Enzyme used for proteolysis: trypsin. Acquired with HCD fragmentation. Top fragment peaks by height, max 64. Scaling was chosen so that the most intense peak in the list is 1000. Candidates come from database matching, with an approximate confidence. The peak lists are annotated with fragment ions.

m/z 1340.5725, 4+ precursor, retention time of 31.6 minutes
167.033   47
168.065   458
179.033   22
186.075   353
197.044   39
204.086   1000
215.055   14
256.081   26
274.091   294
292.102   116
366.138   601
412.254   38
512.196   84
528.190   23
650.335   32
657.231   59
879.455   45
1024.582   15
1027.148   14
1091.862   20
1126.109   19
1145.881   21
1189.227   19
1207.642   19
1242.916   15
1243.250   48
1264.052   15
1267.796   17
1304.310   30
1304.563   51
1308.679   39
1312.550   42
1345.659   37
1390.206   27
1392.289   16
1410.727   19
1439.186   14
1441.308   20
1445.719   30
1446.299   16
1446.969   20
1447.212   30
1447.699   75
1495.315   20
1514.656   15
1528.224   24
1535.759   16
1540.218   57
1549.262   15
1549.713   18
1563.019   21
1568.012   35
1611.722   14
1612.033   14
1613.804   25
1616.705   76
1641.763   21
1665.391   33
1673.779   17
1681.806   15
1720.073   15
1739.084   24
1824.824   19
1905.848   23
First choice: no peptide assigned